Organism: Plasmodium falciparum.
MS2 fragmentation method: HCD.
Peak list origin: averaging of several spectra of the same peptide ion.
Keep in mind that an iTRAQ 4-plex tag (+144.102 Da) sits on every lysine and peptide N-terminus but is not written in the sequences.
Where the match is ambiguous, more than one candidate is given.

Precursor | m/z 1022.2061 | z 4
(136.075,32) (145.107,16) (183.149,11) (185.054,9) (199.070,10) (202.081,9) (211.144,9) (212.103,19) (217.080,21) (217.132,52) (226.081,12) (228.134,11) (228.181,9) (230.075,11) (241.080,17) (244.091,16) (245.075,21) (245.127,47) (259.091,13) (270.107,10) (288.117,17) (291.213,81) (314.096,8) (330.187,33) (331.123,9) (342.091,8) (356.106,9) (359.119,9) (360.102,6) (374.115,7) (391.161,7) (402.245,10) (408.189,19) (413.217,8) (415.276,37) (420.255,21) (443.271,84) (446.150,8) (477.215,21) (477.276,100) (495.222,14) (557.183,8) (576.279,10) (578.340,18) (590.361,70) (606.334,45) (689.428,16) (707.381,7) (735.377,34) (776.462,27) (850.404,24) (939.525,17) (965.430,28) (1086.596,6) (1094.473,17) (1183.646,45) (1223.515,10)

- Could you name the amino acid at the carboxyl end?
  Lysine (K)

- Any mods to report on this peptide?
  The answer is no.

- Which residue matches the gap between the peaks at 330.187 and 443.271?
  The difference is 113.084, which corresponds to leucine or isoleucine (L/I), residue mass 113.084.

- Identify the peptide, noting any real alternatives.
  ANLYEDDEENDEEEDSNEFASEAIPFYSVLGEK 0.99

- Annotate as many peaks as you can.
  136.075 [immonium Y], 145.107 [tag ion], 183.149 [int IP-CO], 199.070 [int SE-H2O], 202.081 [int SN], 211.144 [int IP], 217.080 [int SE], 217.132 [int PF-CO], 226.081 [int EN-H2O], 228.134 [int NL], 230.075 [int ND], 241.080 [int EE-H2O], 244.091 [int EN], 245.075 [int ED], 245.127 [int PF], 259.091 [int EE], 270.107 [int ASE-H2O], 288.117 [int ASE], 291.213 [y1], 330.187 [b2], 331.123 [int SNE], 342.091 [int EDD-H2O], 356.106 [int DEE-H2O], 359.119 [int END], 360.102 [int EDD], 374.115 [int DEE], 391.161 [int NEF], 402.245 [y2-H2O], 408.189 [int PFY], 415.276 [a3], 420.255 [y2], 443.271 [b3], 446.150 [int EDSN], 477.276 [y3], 495.222 [int PFYS], 578.340 [a4], 590.361 [y4], 606.334 [b4], 689.428 [y5], 707.381 [a5], 735.377 [b5], 776.462 [y6], 850.404 [b6], 939.525 [y7], 965.430 [b7], 1086.596 [y8], 1094.473 [b8], 1183.646 [y9], 1223.515 [b9]

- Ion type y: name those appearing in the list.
  y1, y2, y3, y4, y5, y6, y7, y8 and y9.